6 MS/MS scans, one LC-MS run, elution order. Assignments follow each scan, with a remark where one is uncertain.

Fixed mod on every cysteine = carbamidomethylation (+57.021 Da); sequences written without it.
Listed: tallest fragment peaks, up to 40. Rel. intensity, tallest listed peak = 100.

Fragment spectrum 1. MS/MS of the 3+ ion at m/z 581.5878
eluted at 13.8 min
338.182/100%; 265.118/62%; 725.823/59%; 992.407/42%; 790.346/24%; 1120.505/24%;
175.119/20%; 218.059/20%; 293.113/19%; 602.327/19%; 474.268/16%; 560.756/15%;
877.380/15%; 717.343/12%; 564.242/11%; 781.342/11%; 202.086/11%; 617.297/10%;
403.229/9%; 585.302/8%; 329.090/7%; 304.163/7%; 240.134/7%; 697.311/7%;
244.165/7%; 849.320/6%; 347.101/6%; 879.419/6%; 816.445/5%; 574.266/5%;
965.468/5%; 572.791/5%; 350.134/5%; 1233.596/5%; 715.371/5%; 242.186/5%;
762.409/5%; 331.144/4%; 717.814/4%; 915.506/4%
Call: YEGCIKDCDQAVER
Match confidence: 0.75
Close rivals: other (0.25)
Peaks accounted for: 265.118 (a2), 725.823 (y12²⁺), 992.407 (y8), 790.346 (y13²⁺), 1120.505 (y9), 175.119 (y1), 218.059 (internal GC), 293.113 (b2), 602.327 (y5), 474.268 (y4), 560.756 (y9²⁺), 877.380 (y7), 717.343 (y6), 781.342 (y13-H2O²⁺), 617.297 (y10²⁺), 403.229 (y3), 585.302 (y5-NH3), 329.090 (internal EGC-H2O), 304.163 (y2), 697.311 (y11²⁺), 347.101 (internal EGC), 350.134 (b3), 1233.596 (y10), 242.186 (internal IK), 331.144 (internal GCI)

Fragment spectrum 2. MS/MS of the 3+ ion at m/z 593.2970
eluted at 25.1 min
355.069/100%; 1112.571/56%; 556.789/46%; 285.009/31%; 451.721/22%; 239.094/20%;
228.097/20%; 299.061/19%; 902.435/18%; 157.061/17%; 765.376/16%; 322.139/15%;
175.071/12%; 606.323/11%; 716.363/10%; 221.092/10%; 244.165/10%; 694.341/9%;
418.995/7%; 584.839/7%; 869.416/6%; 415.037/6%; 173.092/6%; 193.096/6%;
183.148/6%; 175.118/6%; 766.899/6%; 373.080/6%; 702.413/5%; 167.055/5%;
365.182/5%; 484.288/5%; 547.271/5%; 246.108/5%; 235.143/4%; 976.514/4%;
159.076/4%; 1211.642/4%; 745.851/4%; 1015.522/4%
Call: SSATGYVPIHAFSESPK
Match confidence: 0.75
Close rivals: other (0.25)
Peaks accounted for: 1112.571 (y10), 556.789 (y10²⁺), 451.721 (y8²⁺), 228.097 (b3-H2O), 902.435 (y8), 157.061 (b2-H2O), 765.376 (y7), 322.139 (internal TGY), 175.071 (b2), 606.323 (y11²⁺), 716.363 (y13²⁺), 221.092 (internal GY), 244.165 (y2), 694.341 (y6), 173.092 (internal AT), 193.096 (internal GY-CO), 547.271 (y5), 246.108 (b3), 159.076 (internal SA), 1211.642 (y11), 1015.522 (y9)

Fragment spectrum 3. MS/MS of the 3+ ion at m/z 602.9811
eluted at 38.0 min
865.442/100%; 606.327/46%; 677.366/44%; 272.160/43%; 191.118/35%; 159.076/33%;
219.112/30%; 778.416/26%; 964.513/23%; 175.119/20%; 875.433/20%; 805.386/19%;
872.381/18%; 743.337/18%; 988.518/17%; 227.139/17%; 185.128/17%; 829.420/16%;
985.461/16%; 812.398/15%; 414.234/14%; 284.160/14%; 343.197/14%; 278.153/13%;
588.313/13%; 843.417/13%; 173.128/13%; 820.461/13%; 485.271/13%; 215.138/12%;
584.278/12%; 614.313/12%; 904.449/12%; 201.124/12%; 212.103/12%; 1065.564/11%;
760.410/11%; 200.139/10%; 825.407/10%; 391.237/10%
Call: SALAAAEQTVSTAGSAIMK
Match confidence: 0.75
Close rivals: other (0.25)
Peaks accounted for: 865.442 (y9), 606.327 (y6), 677.366 (y7), 272.160 (b3), 159.076 (b2), 778.416 (y8), 964.513 (y10), 185.128 (internal AL), 414.234 (b5), 343.197 (b4), 278.153 (y2), 588.313 (y6-H2O), 843.417 (b9), 173.128 (internal TV-CO), 485.271 (b6), 614.313 (b7), 201.124 (internal TV), 1065.564 (y11), 825.407 (b9-H2O), 391.237 (y3)

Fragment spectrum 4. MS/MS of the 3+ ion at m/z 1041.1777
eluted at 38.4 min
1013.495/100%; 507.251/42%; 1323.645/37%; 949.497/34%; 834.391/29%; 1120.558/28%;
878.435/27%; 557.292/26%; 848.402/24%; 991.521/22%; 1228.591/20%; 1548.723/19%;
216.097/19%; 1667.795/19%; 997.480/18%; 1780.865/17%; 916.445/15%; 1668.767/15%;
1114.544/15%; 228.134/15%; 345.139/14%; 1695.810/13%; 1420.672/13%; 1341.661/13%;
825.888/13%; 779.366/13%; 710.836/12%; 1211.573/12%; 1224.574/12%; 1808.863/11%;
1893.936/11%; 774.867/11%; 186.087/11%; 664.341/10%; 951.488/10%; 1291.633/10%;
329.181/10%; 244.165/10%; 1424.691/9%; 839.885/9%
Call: ELTDEELASHVVTNEILNTPP(ox)VM(ox)PESPK
Match confidence: 0.35
Close rivals: other (0.65)
Peaks accounted for: 1013.495 (y9), 507.251 (y9²⁺), 1323.645 (b12), 949.497 (y9-CH4SO), 834.391 (b15²⁺), 557.292 (y5), 1228.591 (y11), 216.097 (internal TN), 1780.865 (b16), 916.445 (y8), 1114.544 (y10), 228.134 (internal LN), 345.139 (internal TNE), 1341.661 (y12), 825.888 (b15-NH3²⁺), 1211.573 (y11-NH3), 1224.574 (b11), 1893.936 (b17), 329.181 (internal LNT), 244.165 (y2), 1424.691 (b13)

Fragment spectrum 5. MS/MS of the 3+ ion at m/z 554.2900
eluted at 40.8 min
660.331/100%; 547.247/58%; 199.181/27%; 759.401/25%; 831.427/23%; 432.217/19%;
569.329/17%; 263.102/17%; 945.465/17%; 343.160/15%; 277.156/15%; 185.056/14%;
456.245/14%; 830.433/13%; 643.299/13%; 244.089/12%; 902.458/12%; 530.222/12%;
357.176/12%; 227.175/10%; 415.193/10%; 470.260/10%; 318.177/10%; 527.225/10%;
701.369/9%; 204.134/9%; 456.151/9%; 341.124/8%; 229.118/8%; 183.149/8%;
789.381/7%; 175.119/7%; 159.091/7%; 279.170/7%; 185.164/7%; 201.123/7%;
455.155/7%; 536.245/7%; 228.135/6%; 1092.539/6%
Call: ILGGEVFDAVLDNNGK
Match confidence: 0.75
Close rivals: other (0.25)
Peaks accounted for: 660.331 (y6), 547.247 (y5), 199.181 (a2), 759.401 (y7), 831.427 (b8), 432.217 (y4), 569.329 (b6), 263.102 (internal FD), 945.465 (y9), 343.160 (internal LDN), 830.433 (y8), 643.299 (y6-NH3), 902.458 (b9), 530.222 (y5-NH3), 357.176 (internal LGGE), 227.175 (b2), 415.193 (y4-NH3), 470.260 (b5), 318.177 (y3), 204.134 (y2), 229.118 (internal EV), 201.123 (internal EV-CO), 228.135 (internal LGG), 1092.539 (y10)

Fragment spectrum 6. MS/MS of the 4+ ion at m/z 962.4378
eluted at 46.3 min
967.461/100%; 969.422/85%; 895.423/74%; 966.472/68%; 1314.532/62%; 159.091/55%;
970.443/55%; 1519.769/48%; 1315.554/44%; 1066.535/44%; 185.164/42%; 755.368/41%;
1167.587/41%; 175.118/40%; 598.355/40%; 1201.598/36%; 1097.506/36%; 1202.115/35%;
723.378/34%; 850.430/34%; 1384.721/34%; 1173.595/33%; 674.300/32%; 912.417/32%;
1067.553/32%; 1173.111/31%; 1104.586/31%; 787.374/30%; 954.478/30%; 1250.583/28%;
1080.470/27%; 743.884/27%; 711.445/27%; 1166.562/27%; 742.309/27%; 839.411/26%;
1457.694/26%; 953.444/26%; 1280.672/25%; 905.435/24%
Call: IVTGNLISLSEQELVDCDTSDNQGCQGGLM(ox)DDAFK selected as M+1
Match confidence: 0.55
Close rivals: other (0.45)
Peaks accounted for: 969.422 (y9), 1314.532 (y12), 185.164 (a2), 598.355 (b6), 1097.506 (y10), 1384.721 (b13), 912.417 (y8), 1080.470 (y10-NH3), 711.445 (b7), 742.309 (y6), 905.435 (y9-CH4SO)

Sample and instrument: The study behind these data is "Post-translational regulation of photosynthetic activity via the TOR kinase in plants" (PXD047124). Taxonomy: Nicotiana benthamiana. Sample conditions: material: leaf; treatment: biotin labelling; extract: streptavidin enrichment of biotinylated proteins. Protein cleavage by trypsin. Precursors were fragmented using HCD; instrument: Q Exactive.